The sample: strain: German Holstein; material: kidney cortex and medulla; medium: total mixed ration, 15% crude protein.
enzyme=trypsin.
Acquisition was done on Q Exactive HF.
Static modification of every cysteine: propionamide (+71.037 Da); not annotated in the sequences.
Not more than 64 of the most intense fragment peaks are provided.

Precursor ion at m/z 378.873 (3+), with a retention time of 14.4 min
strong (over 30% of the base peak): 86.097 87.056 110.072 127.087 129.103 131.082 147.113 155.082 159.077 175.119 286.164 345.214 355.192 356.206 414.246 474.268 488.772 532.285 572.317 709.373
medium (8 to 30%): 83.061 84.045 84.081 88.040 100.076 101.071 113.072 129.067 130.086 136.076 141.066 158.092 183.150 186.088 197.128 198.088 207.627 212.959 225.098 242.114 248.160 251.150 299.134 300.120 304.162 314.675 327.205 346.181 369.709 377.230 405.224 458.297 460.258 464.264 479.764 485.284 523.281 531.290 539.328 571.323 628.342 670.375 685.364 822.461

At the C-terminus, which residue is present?
Arginine, written R.

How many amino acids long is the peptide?
12 residues in total.

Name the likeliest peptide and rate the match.
ASGPLHSAPAAR (99%)

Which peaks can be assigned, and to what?
86.10: L/I immonium
110.07: H immonium
127.09: internal GP-CO
131.08: a2
141.07: b2-H2O
155.08: internal GP
158.09: y1-NH3
159.08: b2
175.12: y1
198.09: b3-H2O
207.63: y4++
225.10: internal HS
242.11: internal SGP
251.15: internal LH
355.19: y7++
405.22: internal GPLH
414.25: y4
460.26: y9++
479.76: y10-H2O++
485.28: y5
488.77: y10++
523.28: y11-H2O++
532.29: y11++
572.32: y6
709.37: y7
822.46: y8

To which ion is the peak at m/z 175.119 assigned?
The identity of the m/z 175.119 peak is y1: the last residue (R), charge 1+.